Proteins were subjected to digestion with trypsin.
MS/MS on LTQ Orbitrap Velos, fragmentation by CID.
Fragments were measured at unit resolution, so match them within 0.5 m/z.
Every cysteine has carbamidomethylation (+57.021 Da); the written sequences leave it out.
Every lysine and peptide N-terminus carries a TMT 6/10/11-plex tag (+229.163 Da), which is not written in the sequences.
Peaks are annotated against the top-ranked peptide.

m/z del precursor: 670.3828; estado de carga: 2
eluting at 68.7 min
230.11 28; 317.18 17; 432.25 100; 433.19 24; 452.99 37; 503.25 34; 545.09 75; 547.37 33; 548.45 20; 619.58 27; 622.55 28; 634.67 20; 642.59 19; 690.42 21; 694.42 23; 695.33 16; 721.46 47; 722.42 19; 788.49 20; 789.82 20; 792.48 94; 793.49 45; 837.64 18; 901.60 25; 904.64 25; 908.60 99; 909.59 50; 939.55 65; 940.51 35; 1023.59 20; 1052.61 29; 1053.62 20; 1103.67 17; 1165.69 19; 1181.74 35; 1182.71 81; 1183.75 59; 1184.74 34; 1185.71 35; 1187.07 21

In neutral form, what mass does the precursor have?
Neutral mass: 1338.751 Da; formula: (m/z − 1.00728) × 2.

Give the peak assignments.
548.45 y(4)+, 619.58 y(5)+, 690.42 y(6)+, 837.64 y(7)+, 908.60 y(8)+, 1023.59 y(9)+, 317.18 b(1)+, 432.25 b(2)+, 503.25 b(3)+, 721.46 b(5)+, 792.48 b(6)+, 939.55 b(7)+, 1052.61 b(8)+, 1165.69 b(9)+, 433.19 b(2)+ isotope, 722.42 b(5)+ isotope, 793.49 b(6)+ isotope, 909.59 y(8)+ isotope, 940.51 b(7)+ isotope, 1053.62 b(8)+ isotope

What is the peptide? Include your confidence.
* SDAFAAFLLR (almost certain)